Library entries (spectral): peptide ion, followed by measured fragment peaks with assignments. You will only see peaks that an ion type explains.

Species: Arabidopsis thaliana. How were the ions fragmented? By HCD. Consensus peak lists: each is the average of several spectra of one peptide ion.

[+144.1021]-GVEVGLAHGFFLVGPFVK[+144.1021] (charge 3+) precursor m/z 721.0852
- 110.0706  100.0 = imm. H
- 127.0858  5.9 = internal GP-CO
- 145.1065  4.3 = whole tag
- 155.0802  5.9 = internal GP
- 195.0863  15.5 = internal HG
- 202.1301  4.5 = b1+
- 217.1322  6.3 = internal PF-CO
- 245.1275  4.7 = internal PF
- 266.1232  5.0 = internal AHG
- 273.2041  5.4 = a2+
- 291.2140  39.5 = y1+
- 301.1983  10.1 = b2+
- 302.1486  8.1 = internal GPF
- 342.1549  4.7 = internal HGF
- 352.1641  4.2 = internal GFF
- 390.2819  25.9 = y2+
- 402.2449  5.0 = a3+
- 430.2397  28.0 = b3+
- 454.2571  32.9 = b8++
- 482.7676  59.3 = b9++
- 529.3081  13.7 = b4+
- 537.3478  6.8 = y3+
- 556.3025  12.3 = b10++
- 586.3283  44.1 = b5+
- 634.4017  12.8 = y4+
- 671.4169  8.6 = a6+
- 691.4219  17.6 = y5+
- 699.4124  36.0 = b6+
- 770.4491  44.3 = b7+
- 790.4944  5.3 = y6+
Estimated probability: 99%

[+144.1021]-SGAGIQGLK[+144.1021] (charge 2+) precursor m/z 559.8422
- 145.1088  37.4 = whole tag
- 158.0961  3.1 = internal QG-CO
- 186.0878  5.8 = internal QG
- 204.1468  13.3 = a1+
- 232.1424  15.7 = b1+
- 242.1503  3.4 = internal IQ
- 289.1634  7.1 = b2+
- 291.2169  100.0 = y1+
- 299.1711  8.3 = internal GIQ
- 332.2075  29.4 = a3+
- 360.2033  30.4 = b3+
- 404.3014  27.9 = y2+
- 417.2245  86.7 = b4+
- 461.3239  48.5 = y3+
- 502.3146  21.3 = a5+
- 530.3086  16.8 = b5+
- 571.3716  13.4 = y4-H2O+
- 572.3560  36.9 = y4-NH3+
- 589.3818  7.2 = y4+
- 658.3737  9.5 = b6+
- 702.4777  4.6 = y5+
- 715.3923  10.2 = b7+
- 759.4862  7.8 = y6+
- 887.5513  7.1 = y8+
Estimated probability: 99%